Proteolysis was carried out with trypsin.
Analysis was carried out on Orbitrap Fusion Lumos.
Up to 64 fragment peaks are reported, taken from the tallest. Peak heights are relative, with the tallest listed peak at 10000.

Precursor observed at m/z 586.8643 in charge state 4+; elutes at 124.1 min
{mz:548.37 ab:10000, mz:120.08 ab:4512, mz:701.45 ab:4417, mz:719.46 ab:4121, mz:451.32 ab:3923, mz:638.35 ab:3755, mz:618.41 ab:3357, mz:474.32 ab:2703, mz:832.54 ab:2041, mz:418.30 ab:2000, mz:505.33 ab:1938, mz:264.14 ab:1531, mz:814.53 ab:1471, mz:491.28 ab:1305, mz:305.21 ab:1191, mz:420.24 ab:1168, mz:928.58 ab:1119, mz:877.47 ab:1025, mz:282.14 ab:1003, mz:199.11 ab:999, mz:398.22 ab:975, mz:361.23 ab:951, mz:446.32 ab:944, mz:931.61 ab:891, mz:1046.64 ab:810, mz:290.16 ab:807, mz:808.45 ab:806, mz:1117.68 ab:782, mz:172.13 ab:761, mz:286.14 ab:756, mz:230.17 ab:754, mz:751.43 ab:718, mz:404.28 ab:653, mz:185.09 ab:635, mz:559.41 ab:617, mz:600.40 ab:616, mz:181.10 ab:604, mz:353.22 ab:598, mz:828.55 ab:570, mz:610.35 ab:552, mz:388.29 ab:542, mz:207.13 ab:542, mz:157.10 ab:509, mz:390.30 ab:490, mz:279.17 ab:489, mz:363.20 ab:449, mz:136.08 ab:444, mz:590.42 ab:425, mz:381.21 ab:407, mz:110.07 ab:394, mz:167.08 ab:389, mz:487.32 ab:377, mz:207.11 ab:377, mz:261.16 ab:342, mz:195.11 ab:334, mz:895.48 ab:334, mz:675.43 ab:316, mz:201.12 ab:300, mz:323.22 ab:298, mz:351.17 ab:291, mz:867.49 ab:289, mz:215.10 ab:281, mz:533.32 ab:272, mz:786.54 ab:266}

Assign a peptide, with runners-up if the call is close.
* (+304.21)-ISLTIVDAVISPPSVPK(+304.21) (confidence 99%)

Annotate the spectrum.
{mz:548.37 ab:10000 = y2, mz:120.08 ab:4512 = ?, mz:701.45 ab:4417 = b4-18, mz:719.46 ab:4121 = b4, mz:451.32 ab:3923 = y1, mz:638.35 ab:3755 = ?, mz:618.41 ab:3357 = b3, mz:474.32 ab:2703 = ?, mz:832.54 ab:2041 = b5, mz:418.30 ab:2000 = b1, mz:505.33 ab:1938 = b2, mz:264.14 ab:1531 = internal-SPP-18, mz:814.53 ab:1471 = b5-18, mz:491.28 ab:1305 = ?, mz:305.21 ab:1191 = cleaved tag, mz:420.24 ab:1168 = ?, mz:928.58 ab:1119 = y6, mz:877.47 ab:1025 = ?, mz:282.14 ab:1003 = internal-SPP, mz:199.11 ab:999 = ?, mz:398.22 ab:975 = ?, mz:361.23 ab:951 = ?, mz:446.32 ab:944 = ?, mz:931.61 ab:891 = b6, mz:1046.64 ab:810 = b7, mz:290.16 ab:807 = ?, mz:808.45 ab:806 = ?, mz:1117.68 ab:782 = b8, mz:172.13 ab:761 = ?, mz:286.14 ab:756 = internal-VDA, mz:230.17 ab:754 = ?, mz:751.43 ab:718 = ?, mz:404.28 ab:653 = ?, mz:185.09 ab:635 = internal-SP, mz:559.41 ab:617 = ?, mz:600.40 ab:616 = b3-18, mz:181.10 ab:604 = ?, mz:353.22 ab:598 = ?, mz:828.55 ab:570 = ?, mz:610.35 ab:552 = ?, mz:388.29 ab:542 = ?, mz:207.13 ab:542 = ?, mz:157.10 ab:509 = internal-SP-28, mz:390.30 ab:490 = a1, mz:279.17 ab:489 = ?, mz:363.20 ab:449 = ?, mz:136.08 ab:444 = ?, mz:590.42 ab:425 = a3, mz:381.21 ab:407 = internal-PPSV, mz:110.07 ab:394 = ?, mz:167.08 ab:389 = internal-SP-18, mz:487.32 ab:377 = b2-18, mz:207.11 ab:377 = ?, mz:261.16 ab:342 = ?, mz:195.11 ab:334 = internal-PP, mz:895.48 ab:334 = ?, mz:675.43 ab:316 = ?, mz:201.12 ab:300 = internal-SL, mz:323.22 ab:298 = ?, mz:351.17 ab:291 = ?, mz:867.49 ab:289 = ?, mz:215.10 ab:281 = internal-VD, mz:533.32 ab:272 = ?, mz:786.54 ab:266 = ?}

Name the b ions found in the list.
b1, b2, b3, b4, b5, b6, b7 and b8.

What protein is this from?
DNA-directed RNA polymerase I subunit RPA2 (Polr1b, P70700), residues 73 to 89.